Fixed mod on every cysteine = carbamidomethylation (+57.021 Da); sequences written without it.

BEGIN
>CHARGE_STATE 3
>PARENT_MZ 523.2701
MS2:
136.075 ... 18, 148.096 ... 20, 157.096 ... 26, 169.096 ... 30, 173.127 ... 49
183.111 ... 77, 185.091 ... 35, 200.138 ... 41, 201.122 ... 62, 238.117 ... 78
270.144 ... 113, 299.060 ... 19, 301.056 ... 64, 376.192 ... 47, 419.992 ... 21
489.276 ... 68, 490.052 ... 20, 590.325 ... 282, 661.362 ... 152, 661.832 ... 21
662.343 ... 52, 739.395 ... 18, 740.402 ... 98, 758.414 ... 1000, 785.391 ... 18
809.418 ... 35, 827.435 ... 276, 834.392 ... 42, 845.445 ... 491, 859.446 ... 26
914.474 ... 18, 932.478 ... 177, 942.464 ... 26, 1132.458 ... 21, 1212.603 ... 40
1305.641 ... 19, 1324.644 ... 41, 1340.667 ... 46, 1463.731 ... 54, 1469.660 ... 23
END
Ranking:
* NLQSEKETYQLSK, probability 0.90
Elemental formula: C67H110N18O25
Error: -0.3 ppm
From protein: WD repeat and coiled-coil-containing protein (WDCP, Q9H6R7)
Residues: 547-559
Precursor neutral mass: 1566.788 Da
Fragment ions: 136.075 [imm(Y)] | 200.138 [a_2+] | 661.832 [y_11-H2O++] | 739.395 [y_6+] | 1212.603 [y_10+] | 1340.667 [y_11+]

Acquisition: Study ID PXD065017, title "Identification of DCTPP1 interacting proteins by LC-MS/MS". Sample origin: Homo sapiens. Sample conditions: strain: HTR-8/SVneo; material: cell lysate; treatment: anti-HA immunoprecipitation; extract: anti-HA immunoprecipitate, in-gel tryptic digest. Peptides were produced with trypsin as the protease. The measurements were made on Orbitrap Eclipse. Multiply charged fragments may be listed at their singly charged m/z, since the data were charge-deconvoluted.